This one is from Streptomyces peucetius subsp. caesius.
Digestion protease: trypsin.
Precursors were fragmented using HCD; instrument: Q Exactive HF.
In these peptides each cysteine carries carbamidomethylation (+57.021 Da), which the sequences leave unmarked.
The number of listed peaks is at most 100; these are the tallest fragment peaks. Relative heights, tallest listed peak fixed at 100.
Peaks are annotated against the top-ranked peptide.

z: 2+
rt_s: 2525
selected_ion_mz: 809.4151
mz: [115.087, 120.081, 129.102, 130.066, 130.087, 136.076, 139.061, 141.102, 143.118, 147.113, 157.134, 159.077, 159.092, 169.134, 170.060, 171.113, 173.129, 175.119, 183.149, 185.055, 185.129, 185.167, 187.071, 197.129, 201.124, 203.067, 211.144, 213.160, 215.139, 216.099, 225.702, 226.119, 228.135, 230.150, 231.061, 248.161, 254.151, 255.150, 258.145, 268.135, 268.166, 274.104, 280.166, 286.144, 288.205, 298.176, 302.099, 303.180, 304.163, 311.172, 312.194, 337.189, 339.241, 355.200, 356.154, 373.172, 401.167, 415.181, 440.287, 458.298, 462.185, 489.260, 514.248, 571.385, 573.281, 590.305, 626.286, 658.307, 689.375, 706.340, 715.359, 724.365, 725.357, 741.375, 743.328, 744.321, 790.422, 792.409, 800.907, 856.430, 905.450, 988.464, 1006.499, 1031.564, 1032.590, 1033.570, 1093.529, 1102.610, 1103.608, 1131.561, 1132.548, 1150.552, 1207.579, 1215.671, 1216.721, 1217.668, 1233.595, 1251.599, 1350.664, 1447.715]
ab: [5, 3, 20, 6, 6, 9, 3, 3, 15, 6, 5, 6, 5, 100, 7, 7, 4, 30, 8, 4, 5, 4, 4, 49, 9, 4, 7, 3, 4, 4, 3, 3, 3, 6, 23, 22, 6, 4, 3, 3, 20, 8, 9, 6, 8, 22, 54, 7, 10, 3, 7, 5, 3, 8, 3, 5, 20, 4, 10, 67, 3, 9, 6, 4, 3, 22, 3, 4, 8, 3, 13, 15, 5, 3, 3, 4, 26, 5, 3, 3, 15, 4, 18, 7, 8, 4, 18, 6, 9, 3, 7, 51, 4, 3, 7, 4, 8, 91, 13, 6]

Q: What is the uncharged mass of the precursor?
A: The expression (m/z − 1.00728) × 2 evaluates to 1616.816 Da.

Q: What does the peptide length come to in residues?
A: Number of residues: 15.

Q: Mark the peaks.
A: 175.119: y1 +R; 303.180: y2 +Q; 489.260: y3 +W; 590.305: y4 +T; 689.375: y5 +V; 790.422: y6 +T; 905.450: y7 +D; 1006.499: y8 +T; 1093.529: y9 +S; 1150.552: y10 +G; 1251.599: y11 +T; 1350.664: y12 +V; 1447.715: y13 +P; 724.365: y13++; 171.113: b2 +GL; 268.166: b3 +P; 573.281: y4-NH3; 1132.548: y10-H2O; 1233.595: y11-H2O; 715.359: y13-H2O++; 143.118: a2; 800.907: parent-NH3++; 258.145: internal-VTG; 280.166: internal-PVT-H2O; 298.176: internal-PVT; 355.200: internal-PVTG; 159.092: Imm-W

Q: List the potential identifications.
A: GLPVTGSTDTVTWQR
Conf.: 99%
Probably co-isolated: DDAVLASNTSAIPITK, 2+, precursor 808.43. Ions: 147.113: y1; 231.061: b2; 248.161: y2; 302.099: b3; 401.167: b4; 458.298: y4; 514.248: b5; 571.385: y5; 1102.610: y11